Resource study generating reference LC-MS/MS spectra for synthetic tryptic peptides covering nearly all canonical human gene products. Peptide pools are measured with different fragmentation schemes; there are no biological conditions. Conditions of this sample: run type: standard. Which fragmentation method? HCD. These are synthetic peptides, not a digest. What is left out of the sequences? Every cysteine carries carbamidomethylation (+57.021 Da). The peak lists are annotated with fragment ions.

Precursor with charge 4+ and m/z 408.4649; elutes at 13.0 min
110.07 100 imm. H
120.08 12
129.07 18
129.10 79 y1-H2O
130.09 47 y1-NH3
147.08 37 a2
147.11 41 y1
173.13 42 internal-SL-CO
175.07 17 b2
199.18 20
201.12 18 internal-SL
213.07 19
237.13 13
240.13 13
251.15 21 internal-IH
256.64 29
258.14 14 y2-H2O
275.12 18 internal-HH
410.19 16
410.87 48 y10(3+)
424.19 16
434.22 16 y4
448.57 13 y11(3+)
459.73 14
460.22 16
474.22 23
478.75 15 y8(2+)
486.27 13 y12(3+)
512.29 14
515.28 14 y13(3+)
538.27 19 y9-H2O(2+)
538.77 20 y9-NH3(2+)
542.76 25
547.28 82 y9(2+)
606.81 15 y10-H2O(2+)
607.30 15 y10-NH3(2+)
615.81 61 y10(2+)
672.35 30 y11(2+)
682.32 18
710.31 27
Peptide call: SSLIHHQRTHTGEK (high, 99%)
Modifications: none
Monoisotopic mass: 1629.8336 Da
Mass error: -1.9 ppm
Bonds covered: 8 of 13
Precursor neutral mass: 1629.830 Da